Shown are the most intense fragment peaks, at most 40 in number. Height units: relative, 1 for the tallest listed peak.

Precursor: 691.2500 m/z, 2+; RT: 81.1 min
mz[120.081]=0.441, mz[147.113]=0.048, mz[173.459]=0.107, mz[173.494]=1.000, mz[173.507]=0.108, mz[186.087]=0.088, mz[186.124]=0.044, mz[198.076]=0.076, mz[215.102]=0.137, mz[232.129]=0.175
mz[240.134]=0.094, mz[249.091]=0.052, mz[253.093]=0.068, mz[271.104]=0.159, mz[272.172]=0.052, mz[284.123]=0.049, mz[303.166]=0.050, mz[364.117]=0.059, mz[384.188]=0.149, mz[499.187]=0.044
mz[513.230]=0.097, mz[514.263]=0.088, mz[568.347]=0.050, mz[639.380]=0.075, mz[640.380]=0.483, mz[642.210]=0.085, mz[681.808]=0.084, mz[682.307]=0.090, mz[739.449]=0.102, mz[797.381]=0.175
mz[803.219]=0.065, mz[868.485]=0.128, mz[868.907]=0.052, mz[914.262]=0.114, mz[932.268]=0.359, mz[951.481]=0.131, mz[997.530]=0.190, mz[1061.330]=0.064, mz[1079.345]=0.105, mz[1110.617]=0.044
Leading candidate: M[Oxidation]TDYDC[Carboxymethyl]EFANV, 99%
Mods: oxidation on M1 and carboxymethylation on C6; Calculated monoisotopic mass: 1380.4850 Da; Backbone bonds with an ion: 7 of 10; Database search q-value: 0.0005; Measured neutral mass: 1380.485 Da; Stretches of unproven order: M1-T2, Y4-D5, N10-V11
Ion assignments: 120.081 = Imm-F, 215.102 = y2-17, 232.129 = y2, 249.091 = b2, 303.166 = y3, 364.117 = b3, 642.210 = b5, 803.219 = b6, 914.262 = b7-18, 932.268 = b7, 1061.330 = b8-18, 1079.345 = b8

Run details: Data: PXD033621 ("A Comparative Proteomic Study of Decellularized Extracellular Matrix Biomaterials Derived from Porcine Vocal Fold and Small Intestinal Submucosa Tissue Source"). Sample: Sus scrofa. Sample conditions: material: small intestinal submucosa; treatment: decellularized (commercial). Protease for the digest: trypsin. Instrument | Orbitrap Fusion.